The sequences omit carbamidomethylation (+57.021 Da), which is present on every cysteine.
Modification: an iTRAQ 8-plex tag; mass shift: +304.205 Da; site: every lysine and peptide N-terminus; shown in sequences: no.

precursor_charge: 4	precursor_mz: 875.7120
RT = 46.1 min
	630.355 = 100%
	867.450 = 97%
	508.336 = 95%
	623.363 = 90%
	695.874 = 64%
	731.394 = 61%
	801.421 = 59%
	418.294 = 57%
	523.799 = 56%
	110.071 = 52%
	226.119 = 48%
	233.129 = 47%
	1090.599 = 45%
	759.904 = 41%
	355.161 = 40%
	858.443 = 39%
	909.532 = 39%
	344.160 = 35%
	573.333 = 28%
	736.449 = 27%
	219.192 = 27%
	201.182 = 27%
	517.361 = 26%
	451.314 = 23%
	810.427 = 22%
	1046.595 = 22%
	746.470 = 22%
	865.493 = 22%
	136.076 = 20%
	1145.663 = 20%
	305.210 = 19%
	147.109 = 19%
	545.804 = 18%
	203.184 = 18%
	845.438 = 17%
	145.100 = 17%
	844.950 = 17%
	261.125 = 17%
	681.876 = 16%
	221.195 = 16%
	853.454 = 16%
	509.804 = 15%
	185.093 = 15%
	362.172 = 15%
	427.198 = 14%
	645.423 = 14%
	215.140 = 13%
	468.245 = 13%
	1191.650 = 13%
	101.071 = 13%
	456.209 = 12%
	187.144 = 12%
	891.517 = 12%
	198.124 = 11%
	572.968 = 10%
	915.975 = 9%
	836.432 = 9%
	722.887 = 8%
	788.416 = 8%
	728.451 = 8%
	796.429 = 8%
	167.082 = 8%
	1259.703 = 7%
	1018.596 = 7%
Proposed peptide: IVQTYHVNMAGTNPYTTITPQEIN[Deamidated]GK, firm
Mods: deamidation on N24 | Monoisotopic mass: 3498.8278 Da | Error: -2.6 ppm | Intensity explained: 84% | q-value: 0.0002
Ion assignments: 101.071 immonium Q | 110.071 immonium H | 136.076 immonium Y | 187.144 internal TI-28 | 198.124 internal PQ-28 | 215.140 internal TI | 226.119 internal PQ | 233.129 internal PY-28 | 261.125 internal PY | 305.210 whole tag | 344.160 internal PYT-18 | 355.161 internal PQE | 362.172 internal PYT | 418.294 b1 | 451.314 y1 | 456.209 internal TPQE | 468.245 internal PQEI | 508.336 y2 | 517.361 b2 | 523.799 b6(2+) | 545.804 y7(2+) | 573.333 b7(2+) | 623.363 y3 | 630.355 b8(2+) | 645.423 b3 | 695.874 b9(2+) | 731.394 b10(2+) | 736.449 y4 | 746.470 b4 | 759.904 b11(2+) | 801.421 b12-18(2+) | 810.427 b12(2+) | 858.443 b13-18(2+) | 865.493 y5 | 867.450 b13(2+) | 891.517 b5-18 | 909.532 b5 | 915.975 b14(2+) | 1018.596 a6 | 1046.595 b6 | 1090.599 y7 | 1145.663 b7 | 1191.650 y8 | 1259.703 b8

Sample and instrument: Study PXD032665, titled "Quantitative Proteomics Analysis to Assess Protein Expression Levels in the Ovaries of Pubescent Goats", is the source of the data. The sample was taken from Capra hircus. Sample conditions: strain: Anhui white goat; material: ovary; itraq mix: prepubertal and pubertal ovaries. The proteins underwent trypsin digestion. Instrument = Q Exactive HF.